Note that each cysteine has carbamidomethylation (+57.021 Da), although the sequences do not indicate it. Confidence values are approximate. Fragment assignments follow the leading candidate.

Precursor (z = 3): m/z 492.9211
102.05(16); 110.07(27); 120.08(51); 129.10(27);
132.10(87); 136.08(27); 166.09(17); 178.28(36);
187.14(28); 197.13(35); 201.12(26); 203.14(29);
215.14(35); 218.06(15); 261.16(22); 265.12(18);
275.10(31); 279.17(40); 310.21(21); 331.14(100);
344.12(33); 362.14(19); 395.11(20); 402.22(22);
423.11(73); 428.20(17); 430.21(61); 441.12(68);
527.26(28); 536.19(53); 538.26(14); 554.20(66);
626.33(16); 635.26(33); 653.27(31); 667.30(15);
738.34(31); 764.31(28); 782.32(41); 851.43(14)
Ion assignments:
261.16	y2 +NK
538.26	y4 +NY
667.30	y5 +E
738.34	y6 +A
851.43	y7 +L
218.06	b2 +CG
331.14	b3 +L
430.21	b4 +V
527.26	b5 +P
626.33	b6 +V
129.10	y1-H2O
402.22	a4
310.21	LVP internal
102.05	imm. E
136.08	imm. Y
Proposed peptides:
- CGLVPVLAENYNK - very strong, 99%
PTMs: only the fixed ones
Explained intensity: 31%
Taxon: Homo sapiens
Order not shown by the fragments: C1-G2, N10-Y11, N12-K13

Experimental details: The sample was prepared from Homo sapiens. Sample details: material: conditioned medium; strain: leader subpopulation. The protease here was trypsin. Fragmentation by HCD; spectra measured on Thermo Orbitrap Fusion Lumos Tribrid.